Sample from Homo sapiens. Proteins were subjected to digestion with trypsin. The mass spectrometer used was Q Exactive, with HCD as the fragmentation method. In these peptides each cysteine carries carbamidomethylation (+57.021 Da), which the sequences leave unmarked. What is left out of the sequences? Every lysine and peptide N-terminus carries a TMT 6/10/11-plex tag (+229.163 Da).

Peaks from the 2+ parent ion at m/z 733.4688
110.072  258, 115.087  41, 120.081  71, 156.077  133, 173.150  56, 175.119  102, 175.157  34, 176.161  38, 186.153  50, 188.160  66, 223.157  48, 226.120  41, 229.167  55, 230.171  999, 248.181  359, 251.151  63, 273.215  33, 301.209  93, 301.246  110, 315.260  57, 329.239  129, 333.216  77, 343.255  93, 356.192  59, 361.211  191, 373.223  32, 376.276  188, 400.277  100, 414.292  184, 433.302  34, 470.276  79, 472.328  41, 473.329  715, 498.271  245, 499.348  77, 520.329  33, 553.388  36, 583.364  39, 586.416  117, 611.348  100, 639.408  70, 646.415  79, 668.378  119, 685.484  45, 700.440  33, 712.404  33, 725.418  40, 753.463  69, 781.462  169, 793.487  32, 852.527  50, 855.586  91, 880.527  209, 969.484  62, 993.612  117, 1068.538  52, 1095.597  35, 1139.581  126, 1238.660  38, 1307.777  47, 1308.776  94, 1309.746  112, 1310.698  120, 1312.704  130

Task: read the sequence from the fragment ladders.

The precursor, m/z 733.4688 with charge state 2+, has neutral mass 1464.923 Da.

y series from the C-terminal end, starting value H2O + H+ (19.018):
y1 376.276: +357.258 = K(+229.16)
y2 473.329: +97.053 = P
y3 586.416: +113.087 = L/I
y4 685.484: +99.068 = V
y6 855.586: +170.102 = a mass that would fit A + V, or G + L/I
From the end of the y ladder to the whole peptide (MH+): 610.34 = unidentified residues

b series, N-terminal end first, starting from the mass of a proton (1.007):
b1 361.211: +360.204 = M with the terminal +229.16
b2 498.271: +137.060 = H
b3 611.348: +113.077 = L/I
b4 668.378: +57.030 = G
b5 781.462: +113.084 = L/I
b6 880.527: +99.065 = V
b7 993.612: +113.085 = L/I
What remains between the final b ion and the whole peptide (MH+, less water)? 454.31 = a mass that would fit K(+229.16) + P

The matched peptide is MHLGLVIPK, calculated mass 1464.926 Da. The ladders do not distinguish L from I.

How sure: very high
Ions assigned: 376.276 y1+ | 473.329 y2+ | 586.416 y3+ | 685.484 y4+ | 855.586 y6+ | 361.211 b1+ | 498.271 b2+ | 611.348 b3+ | 668.378 b4+ | 781.462 b5+ | 880.527 b6+ | 993.612 b7+ | 333.216 a1+ | 470.276 a2+ | 583.364 a3+ | 753.463 a5+ | 110.072 Imm-H | 230.171 intact tag
Apparently also in the isolation window: VAVFFSNTPTR, 2+, precursor 734.41. Ions: 175.119 y1+ | 373.223 y3+ | 400.277 b2+ | 499.348 b3+ | 646.415 b4+ | 793.487 b5+ | 969.484 y8+ | 1139.581 y10+